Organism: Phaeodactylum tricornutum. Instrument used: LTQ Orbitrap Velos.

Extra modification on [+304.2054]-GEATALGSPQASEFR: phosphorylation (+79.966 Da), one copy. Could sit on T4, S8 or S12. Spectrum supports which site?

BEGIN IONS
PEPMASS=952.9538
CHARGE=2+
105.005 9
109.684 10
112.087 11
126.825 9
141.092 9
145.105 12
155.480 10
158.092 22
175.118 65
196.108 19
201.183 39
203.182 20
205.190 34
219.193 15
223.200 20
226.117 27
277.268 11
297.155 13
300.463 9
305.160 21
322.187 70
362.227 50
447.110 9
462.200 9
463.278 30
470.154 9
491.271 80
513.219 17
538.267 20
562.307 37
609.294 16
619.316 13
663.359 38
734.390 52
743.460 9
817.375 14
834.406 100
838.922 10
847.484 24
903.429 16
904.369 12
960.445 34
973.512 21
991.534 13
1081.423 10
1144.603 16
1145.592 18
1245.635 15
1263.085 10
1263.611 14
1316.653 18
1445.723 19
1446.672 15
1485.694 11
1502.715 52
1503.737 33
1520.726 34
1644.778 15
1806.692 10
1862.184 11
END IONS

Site = S8; peptide = [+304.2054]-GEATALGS[+79.9663]PQASEFR. Fits S8, not T4: b4 at 663.359, b5 at 734.390 and b6 at 847.484. The observation of y4 at 538.267, y5 at 609.294 and y7 at 834.406 is consistent with S8 and inconsistent with S12.

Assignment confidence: confident, 99%
Fragment annotation:
ion	m/z
y1 +R	175.118
y2 +F	322.187
y4 +SE	538.267
y5 +A	609.294
y7 +PQ	834.406
b1 +[+304.2054]-G	362.227
b2 +E	491.271
b3 +A	562.307
b4 +T	663.359
b5 +A	734.390
b6 +L	847.484
y1-NH3	158.092
y2-NH3	305.160
y7-NH3	817.375
y8-H3PO4	903.429
y9-H3PO4	960.445
y11-H3PO4	1144.603
y12-H3PO4	1245.635
y13-H3PO4	1316.653
y14-H3PO4	1445.723
b8-H3PO4	973.512
b13-H3PO4	1485.694
a2	463.278
PQ internal	226.117
PQA internal	297.155
Imm-R-NH3	112.087
y11-H3PO4 isotope	1145.592